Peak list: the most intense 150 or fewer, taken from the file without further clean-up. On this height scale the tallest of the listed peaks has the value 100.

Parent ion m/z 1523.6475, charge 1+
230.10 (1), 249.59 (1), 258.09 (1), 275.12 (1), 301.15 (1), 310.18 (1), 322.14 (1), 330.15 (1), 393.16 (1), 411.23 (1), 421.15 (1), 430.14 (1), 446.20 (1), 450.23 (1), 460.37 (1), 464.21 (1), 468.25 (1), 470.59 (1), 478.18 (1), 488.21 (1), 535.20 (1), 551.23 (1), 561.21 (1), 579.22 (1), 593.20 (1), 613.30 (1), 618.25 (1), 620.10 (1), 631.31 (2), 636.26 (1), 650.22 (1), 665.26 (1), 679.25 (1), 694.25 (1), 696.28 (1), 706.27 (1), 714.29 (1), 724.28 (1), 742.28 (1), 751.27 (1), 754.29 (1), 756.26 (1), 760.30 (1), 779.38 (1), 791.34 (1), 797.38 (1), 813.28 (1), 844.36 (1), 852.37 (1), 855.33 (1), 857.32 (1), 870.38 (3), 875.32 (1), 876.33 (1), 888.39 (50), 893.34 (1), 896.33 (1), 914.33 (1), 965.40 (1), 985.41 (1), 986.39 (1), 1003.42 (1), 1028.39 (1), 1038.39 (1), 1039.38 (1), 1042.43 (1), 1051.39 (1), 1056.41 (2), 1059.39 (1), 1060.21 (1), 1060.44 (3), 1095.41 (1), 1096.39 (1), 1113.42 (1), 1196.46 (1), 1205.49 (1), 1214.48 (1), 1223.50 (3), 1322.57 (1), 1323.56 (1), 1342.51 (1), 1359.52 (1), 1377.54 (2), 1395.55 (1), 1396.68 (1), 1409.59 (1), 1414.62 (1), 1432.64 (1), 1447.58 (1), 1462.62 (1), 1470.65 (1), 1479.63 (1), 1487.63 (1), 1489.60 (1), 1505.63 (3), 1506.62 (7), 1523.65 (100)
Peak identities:
m/z 310.18: y_2
m/z 411.23: y_3
m/z 468.25: y_4
m/z 631.31: y_5
m/z 791.34: y_6
m/z 888.39: y_7
m/z 1003.42: y_8
m/z 1060.44: y_9
m/z 1223.50: y_10
m/z 1322.57: y_11
m/z 1409.59: y_12
m/z 301.15: b_3
m/z 464.21: b_4
m/z 636.26: b_6
m/z 893.34: b_8
m/z 1056.41: b_9
m/z 1113.42: b_10
m/z 1214.48: b_11
m/z 1377.54: b_12
m/z 450.23: y_4-18
m/z 870.38: y_7-18
m/z 985.41: y_8-18
m/z 986.39: y_8-17
m/z 1042.43: y_9-18
m/z 1205.49: y_10-18
m/z 618.25: b_6-18
m/z 876.33: b_8-17
m/z 1038.39: b_9-18
m/z 1039.38: b_9-17
m/z 1096.39: b_10-17
m/z 1196.46: b_11-18
m/z 1359.52: b_12-18
m/z 1505.63: precursor-18
m/z 1506.62: precursor-17
m/z 1523.65: precursor
m/z 230.10: int. PC[Carbamidomethyl]-28
m/z 258.09: int. PC[Carbamidomethyl]
m/z 322.14: int. YGT
m/z 421.15: int. PC[Carbamidomethyl]Y
m/z 430.14: int. GDPC[Carbamidomethyl]
m/z 478.18: int. PC[Carbamidomethyl]YG
m/z 579.22: int. PC[Carbamidomethyl]YGT
m/z 742.28: int. PC[Carbamidomethyl]YGTY
Proposed peptide: NSVYGDPC[Carbamidomethyl]YGTYK [99%]
Error: +0.2 ppm
Bonds covered: 12 of 12

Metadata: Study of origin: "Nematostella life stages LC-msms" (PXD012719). Sampled organism(s): Nematostella vectensis. Protease used: trypsin. Measured on Q Exactive. Fragment m/z values are singly charged equivalents where a charge could be assigned, and as recorded otherwise.